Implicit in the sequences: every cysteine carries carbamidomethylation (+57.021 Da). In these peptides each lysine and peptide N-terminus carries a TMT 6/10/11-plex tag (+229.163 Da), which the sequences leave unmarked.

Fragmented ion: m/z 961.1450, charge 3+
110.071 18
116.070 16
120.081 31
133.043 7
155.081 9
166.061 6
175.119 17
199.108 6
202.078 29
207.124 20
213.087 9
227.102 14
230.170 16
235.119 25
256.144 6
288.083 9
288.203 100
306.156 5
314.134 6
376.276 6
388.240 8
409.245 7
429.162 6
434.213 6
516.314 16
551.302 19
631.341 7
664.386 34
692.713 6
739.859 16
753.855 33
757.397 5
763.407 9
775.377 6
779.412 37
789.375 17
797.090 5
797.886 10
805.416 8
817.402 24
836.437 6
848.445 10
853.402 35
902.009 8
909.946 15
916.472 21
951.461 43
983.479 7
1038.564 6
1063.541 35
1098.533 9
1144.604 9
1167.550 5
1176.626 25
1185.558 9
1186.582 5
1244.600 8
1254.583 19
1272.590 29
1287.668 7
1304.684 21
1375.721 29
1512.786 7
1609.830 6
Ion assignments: 288.20 = y2+, 951.46 = b7+, 779.41 = b5+, 853.40 = b14++, 1063.54 = y9+, 664.39 = b4+, 753.86 = b12++, 120.08 = imm F, 1375.72 = y12+, 1272.59 = b10+, 235.12 = int PH, 1176.63 = y10+, 817.40 = y7+, 1304.68 = y11+, 916.47 = y8+, 207.12 = int PH-CO, 1254.58 = b10-H2O+, 551.30 = b3+, 110.07 = imm H, 175.12 = y1+, 789.38 = b13++, 230.17 = tag ion, 516.31 = y4+, 909.95 = b15++, 288.08 = int N[Deamidated]GD, 1098.53 = b8+, 1185.56 = b9+, 805.42 = y14++, 388.24 = b2+, 1244.60 = a10+, 1287.67 = y11-NH3+, 983.48 = b16++, 1512.79 = y13+, 631.34 = y5+, 434.21 = int PHAQ, 1609.83 = y14+, 836.44 = b6+, 1167.55 = b9-H2O+, 306.16 = int PHA
Best candidate: GTYLN[Deamidated]GDFSSPHAQLFVGEDIDLR
Assignment confidence: confident, 99%
Alternatives: none close
Mods: deamidation on N5 | Chemical formula: C126[13C]4H194N31[15N]O42 | Theoretical neutral mass: 2880.4133 Da | Error: -0.0 ppm | Share of listed intensity explained: 78% | Bonds covered: 20 of 23 | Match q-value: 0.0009 | Stretches of unproven order: G1-T2, G18-E19, I21-D22

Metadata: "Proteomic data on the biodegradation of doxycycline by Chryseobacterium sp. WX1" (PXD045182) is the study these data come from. The sample is from Chryseobacterium sp. P567. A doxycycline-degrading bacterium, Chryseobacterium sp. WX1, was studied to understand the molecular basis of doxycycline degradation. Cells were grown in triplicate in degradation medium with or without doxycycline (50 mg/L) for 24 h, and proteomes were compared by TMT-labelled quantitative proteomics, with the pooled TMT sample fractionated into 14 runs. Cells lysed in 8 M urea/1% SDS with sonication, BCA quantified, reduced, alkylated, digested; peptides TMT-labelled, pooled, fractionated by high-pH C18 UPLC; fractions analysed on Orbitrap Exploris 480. Experimental condition: strain: WX1; material: cells; time: 24 h; medium: doxycycline degradation medium. The digestion used trypsin. Fragmentation: HCD; instrument: Orbitrap Exploris 480.